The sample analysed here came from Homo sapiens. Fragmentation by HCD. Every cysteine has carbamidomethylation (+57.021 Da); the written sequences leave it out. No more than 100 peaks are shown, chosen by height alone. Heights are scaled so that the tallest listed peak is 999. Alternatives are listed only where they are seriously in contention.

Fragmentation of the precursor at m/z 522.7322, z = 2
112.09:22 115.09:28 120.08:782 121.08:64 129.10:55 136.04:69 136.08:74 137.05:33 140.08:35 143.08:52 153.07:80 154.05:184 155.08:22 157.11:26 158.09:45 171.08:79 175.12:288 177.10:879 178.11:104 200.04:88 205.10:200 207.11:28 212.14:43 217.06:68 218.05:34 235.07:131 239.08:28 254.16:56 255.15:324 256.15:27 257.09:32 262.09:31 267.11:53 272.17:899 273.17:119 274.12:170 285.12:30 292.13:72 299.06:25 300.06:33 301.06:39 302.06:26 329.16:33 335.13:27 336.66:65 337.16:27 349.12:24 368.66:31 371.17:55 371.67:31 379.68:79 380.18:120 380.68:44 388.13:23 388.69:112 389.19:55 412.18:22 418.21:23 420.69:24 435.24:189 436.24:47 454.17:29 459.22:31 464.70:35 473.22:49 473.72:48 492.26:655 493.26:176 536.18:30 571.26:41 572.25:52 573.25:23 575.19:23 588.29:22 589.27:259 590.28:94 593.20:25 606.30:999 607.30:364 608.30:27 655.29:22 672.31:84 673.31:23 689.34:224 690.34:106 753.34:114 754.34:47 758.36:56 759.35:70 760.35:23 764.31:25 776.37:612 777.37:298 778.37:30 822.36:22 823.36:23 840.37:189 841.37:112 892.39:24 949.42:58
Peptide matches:
* GFSM(ox)NGYPR, 99%
Chemical formula: C45H65N13O14S | Intensity explained: 80% | Protein match: DnaJ homolog subfamily B member 4 (DNAJB4, Q9UDY4) | Protein positions: 136-144 | Taxon: Homo sapiens | Stretches of unproven order: G1-F2
Peak labels:
606.30 → y5
272.17 → y2
177.10 → a2
120.08 → Imm-F
492.26 → y4
776.37 → y7-CH4SO
607.30 → y5 isotope
255.15 → y2-NH3
777.37 → y7-CH4SO isotope
175.12 → y1
589.27 → y5-NH3
689.34 → y6-CH4SO
205.10 → b2
435.24 → y3
840.37 → y7
493.26 → y4 isotope
274.12 → b3-H2O
235.07 → SM(ox) internal
273.17 → y2 isotope
753.34 → y6
841.37 → y7 isotope
388.69 → y7-CH4SO++
690.34 → y6-CH4SO isotope
178.11 → a2 isotope
590.28 → y5-NH3 isotope
136.08 → Imm-Y
292.13 → b3
217.06 → SM(ox)-H2O internal
121.08 → Imm-F isotope
254.16 → y2-H2O
389.19 → y7-CH4SO++ isotope
436.24 → y3 isotope
754.34 → y6 isotope
158.09 → y1-NH3
262.09 → M(ox)N internal
368.66 → y6-NH3++
778.37 → y7-CH4SO 2nd isotope
536.18 → b5-NH3
256.15 → y2-NH3 isotope
608.30 → y5 2nd isotope
335.13 → NGY internal
157.11 → y1-H2O
593.20 → b6-NH3
420.69 → y7++
349.12 → SM(ox)N internal
418.21 → y3-NH3
823.36 → y7-H2O isotope
822.36 → y7-H2O
112.09 → Imm-R-NH3
412.18 → y7-NH3++